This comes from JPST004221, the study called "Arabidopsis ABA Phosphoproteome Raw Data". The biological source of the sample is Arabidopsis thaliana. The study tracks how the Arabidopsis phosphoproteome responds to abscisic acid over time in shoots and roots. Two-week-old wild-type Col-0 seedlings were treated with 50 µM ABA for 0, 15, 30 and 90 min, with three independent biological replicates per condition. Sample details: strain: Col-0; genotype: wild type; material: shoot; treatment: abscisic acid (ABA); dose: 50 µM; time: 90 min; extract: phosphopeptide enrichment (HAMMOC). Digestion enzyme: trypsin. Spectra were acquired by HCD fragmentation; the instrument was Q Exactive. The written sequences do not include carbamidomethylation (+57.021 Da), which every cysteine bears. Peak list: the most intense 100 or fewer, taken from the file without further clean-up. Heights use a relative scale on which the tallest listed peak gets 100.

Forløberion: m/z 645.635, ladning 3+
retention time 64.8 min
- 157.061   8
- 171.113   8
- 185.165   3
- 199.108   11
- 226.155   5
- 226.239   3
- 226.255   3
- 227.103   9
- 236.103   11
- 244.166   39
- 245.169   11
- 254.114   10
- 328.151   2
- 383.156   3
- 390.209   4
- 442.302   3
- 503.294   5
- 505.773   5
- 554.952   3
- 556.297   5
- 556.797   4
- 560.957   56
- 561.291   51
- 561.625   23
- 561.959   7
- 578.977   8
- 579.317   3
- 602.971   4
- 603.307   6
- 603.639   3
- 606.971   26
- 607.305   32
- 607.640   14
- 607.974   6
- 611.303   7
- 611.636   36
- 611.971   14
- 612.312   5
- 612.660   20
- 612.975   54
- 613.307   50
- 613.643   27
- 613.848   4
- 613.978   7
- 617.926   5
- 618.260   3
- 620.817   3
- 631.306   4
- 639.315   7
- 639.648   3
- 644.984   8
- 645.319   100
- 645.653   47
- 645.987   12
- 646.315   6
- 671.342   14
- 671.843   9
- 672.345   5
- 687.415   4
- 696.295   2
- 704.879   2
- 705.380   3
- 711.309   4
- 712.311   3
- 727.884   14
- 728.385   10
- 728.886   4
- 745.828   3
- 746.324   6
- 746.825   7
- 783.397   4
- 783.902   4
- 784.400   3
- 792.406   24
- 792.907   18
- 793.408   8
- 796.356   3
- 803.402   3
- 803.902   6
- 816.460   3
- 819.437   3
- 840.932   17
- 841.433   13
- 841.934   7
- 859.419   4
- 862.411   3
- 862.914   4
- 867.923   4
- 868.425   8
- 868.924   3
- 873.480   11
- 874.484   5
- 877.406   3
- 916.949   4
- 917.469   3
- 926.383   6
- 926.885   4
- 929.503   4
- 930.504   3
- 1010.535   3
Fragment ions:
mz,ion
390.209,y3 +QSR
503.294,y4 +L
687.415,y6 +AL
816.460,y7 +E
873.480,y8 +G
1010.535,y9 +H
505.773,y9^2
556.297,y10^2 +T
620.817,y11^2 +E
671.342,y12^2 +T
727.884,y13^2 +L
792.406,y14^2 +E
840.932,y15^2 +P
560.957,y15^3
783.397,y14-H2O^2
157.061,b2-H3PO4
254.114,b3-H3PO4
383.156,b4-H3PO4
612.975,p-H3PO4^3
556.797,y10^2 13C
561.291,y15^3 13C
561.625,y15^3 13C2
561.959,y15^3 13C3
613.307,p-H3PO4^3 13C
613.643,p-H3PO4^3 13C2
613.978,p-H3PO4^3 13C3
671.843,y12^2 13C
672.345,y12^2 13C2
728.385,y13^2 13C
728.886,y13^2 13C2
783.902,y14-H2O^2 13C
784.400,y14-H2O^2 13C2
792.907,y14^2 13C
793.408,y14^2 13C2
841.433,y15^2 13C
841.934,y15^2 13C2
874.484,y8 13C
Sequences that fit:
#1 S[Phospho]SPELTETHGEALLQSR: more likely than not
#2 SS[Phospho]PELTETHGEALLQSR: less likely
The peaks do not settle the modification site.
Neutral mass: 1933.883 Da